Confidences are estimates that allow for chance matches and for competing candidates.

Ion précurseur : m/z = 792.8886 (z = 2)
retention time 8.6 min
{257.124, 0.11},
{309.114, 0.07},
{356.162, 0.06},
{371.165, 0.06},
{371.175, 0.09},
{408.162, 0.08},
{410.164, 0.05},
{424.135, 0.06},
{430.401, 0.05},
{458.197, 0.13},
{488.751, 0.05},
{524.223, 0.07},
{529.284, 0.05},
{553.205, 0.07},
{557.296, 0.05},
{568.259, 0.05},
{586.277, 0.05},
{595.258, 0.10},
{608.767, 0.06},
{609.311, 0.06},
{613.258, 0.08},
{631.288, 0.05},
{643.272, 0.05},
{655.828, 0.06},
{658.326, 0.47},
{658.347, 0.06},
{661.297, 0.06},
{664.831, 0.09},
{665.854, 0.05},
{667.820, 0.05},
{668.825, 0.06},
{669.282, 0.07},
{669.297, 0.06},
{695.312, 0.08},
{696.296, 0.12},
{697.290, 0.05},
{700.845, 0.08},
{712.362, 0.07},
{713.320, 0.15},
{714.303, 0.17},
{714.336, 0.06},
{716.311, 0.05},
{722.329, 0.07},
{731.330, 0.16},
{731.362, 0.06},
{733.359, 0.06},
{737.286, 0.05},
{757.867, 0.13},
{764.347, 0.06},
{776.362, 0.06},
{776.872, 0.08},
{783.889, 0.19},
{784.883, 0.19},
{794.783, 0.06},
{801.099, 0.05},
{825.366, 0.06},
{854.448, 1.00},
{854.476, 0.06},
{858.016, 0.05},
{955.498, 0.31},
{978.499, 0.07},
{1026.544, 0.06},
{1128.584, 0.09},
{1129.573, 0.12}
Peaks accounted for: 658.326: y7, 854.448: y9 +PV, 955.498: y10 +T, 664.831: y14++, 257.124: b3 +ANA, 371.165: b4 +N, 458.197: b5 +S, 731.330: b8 +TAT, 655.828: y14-H2O++, 613.258: b7-NH3, 713.320: b8-H2O, 714.303: b8-NH3, 667.820: b14-NH3++, 731.362: b16-H2O++, 783.889: precursor-H2O++
Candidate: ANANSTATPVGPRNAGS [90%]
Monoisotopic mass: 1583.7652 Da | Precursor mass error: -1.6 ppm | Intensity explained: 48% | Bonds covered: 6 of 16 | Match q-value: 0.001 | Protein match: Glycerophosphodiester phosphodiesterase domain-containing protein 5 (Gdpd5, Q640M6) | Organism: Mus musculus | Residues whose order the peaks leave open: A1-A3, T6-A7, P9-V10, G11-S17

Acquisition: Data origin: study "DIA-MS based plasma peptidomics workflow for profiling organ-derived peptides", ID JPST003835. The sample originates from Mus musculus. Sample details: material: pancreas; extract: endogenous peptide extract. The peptides went into the measurement without being digested by a protease. MS/MS acquired on timsTOF HT.